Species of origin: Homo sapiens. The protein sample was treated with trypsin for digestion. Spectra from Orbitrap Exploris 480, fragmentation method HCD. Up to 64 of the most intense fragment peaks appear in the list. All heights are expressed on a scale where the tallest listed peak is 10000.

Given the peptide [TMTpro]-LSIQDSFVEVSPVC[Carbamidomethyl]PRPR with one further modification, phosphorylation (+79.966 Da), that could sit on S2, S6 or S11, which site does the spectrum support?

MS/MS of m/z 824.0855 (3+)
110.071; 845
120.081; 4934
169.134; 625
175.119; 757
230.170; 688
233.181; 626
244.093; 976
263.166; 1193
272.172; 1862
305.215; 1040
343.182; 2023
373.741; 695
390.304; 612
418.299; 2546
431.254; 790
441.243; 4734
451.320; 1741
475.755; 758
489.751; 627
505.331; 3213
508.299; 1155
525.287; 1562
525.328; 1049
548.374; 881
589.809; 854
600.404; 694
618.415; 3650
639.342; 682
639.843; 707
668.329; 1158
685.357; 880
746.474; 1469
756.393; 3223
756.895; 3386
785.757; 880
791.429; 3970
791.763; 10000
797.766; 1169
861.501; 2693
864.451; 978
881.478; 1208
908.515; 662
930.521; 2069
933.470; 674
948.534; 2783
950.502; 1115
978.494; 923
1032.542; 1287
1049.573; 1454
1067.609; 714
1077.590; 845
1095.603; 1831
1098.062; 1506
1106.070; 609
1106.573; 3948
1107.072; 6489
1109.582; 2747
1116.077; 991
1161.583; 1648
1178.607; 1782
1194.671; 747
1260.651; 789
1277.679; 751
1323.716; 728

The modification sits at S11, so the peptide is [TMTpro]-LSIQDSFVEVS[Phospho]PVC[Carbamidomethyl]PRPR. The fragment evidence, b6 at 948.534, b7 at 1095.603 and b8 at 1194.671, agrees with S11 but not with S6. Supporting ion data: b2 at 505.331, b3 at 618.415 and b6 at 948.534. Fit: S11, not S2.

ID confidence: confident, 99%
Identified fragments: [(120.081, "Imm-F"), (175.119, "y1"), (244.093, "int(QD)"), (263.166, "y4^2"), (272.172, "y2"), (305.215, "tag ion"), (343.182, "y5^2"), (390.304, "a1"), (418.299, "b1"), (441.243, "y7^2"), (475.755, "y8-H3PO4^2"), (505.331, "b2"), (508.299, "y4-NH3"), (525.287, "y9-H3PO4^2"), (525.328, "y4"), (589.809, "y10-H3PO4^2"), (600.404, "b3-H2O"), (618.415, "b3"), (639.342, "y11-H3PO4^2"), (639.843, "y11-H3PO4^2 isotope"), (668.329, "y5-NH3"), (685.357, "y5"), (746.474, "b4"), (756.393, "y13-H3PO4^2"), (756.895, "y13-H3PO4^2 isotope"), (791.429, "p-H3PO4^3"), (791.763, "p-H3PO4^3 isotope"), (861.501, "b5"), (864.451, "y7-NH3"), (881.478, "y7"), (930.521, "b6-H2O"), (948.534, "b6"), (950.502, "y8-H3PO4"), (1049.573, "y9-H3PO4"), (1067.609, "a7"), (1077.590, "b7-H2O"), (1095.603, "b7"), (1178.607, "y10-H3PO4"), (1194.671, "b8"), (1277.679, "y11-H3PO4"), (1323.716, "b9")]